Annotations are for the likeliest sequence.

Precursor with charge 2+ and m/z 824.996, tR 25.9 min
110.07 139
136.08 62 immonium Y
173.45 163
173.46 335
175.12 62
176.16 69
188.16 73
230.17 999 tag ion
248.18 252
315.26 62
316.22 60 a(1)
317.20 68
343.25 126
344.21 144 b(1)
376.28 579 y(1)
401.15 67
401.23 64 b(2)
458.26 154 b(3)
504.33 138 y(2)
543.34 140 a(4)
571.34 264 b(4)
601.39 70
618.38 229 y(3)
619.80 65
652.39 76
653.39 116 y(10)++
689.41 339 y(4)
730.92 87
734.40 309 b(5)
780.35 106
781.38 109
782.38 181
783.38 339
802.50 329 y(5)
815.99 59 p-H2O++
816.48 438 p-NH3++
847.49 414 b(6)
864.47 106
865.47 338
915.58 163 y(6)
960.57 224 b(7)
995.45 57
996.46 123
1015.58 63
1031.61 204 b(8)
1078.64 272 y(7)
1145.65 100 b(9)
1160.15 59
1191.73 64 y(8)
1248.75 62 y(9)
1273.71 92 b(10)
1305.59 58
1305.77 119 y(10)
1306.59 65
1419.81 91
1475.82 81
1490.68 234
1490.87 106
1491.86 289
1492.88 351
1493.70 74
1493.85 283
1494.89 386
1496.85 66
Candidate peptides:
1) (+229.16)-NGGIYLLANQK(+229.16)	0.99
Modifications: a TMT 6/10/11-plex tag on the N-terminus and a TMT 6/10/11-plex tag on K11 | Formula: C69[13C]8H127N17[15N]2O20 | Monoisotopic mass: 1647.9714 Da | Explained intensity: 54% | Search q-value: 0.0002 | Observed mass: 1647.977 Da | Order not shown by the fragments: none

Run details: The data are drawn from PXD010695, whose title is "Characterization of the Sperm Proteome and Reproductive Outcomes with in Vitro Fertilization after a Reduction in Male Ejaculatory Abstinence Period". Sample species: Homo sapiens. The study asks why semen from a short ejaculatory abstinence gives better sperm quality and IVF outcomes. Normal men gave a semen sample after 3–7 days of abstinence and a second one after 1–3 hours, and sperm proteomes and protein lysine modifications were compared between the two abstinence periods. Experimental condition: material: sperm from semen; clinical group: normal. The protease here was trypsin. Instrument: Orbitrap Fusion; fragmentation: HCD.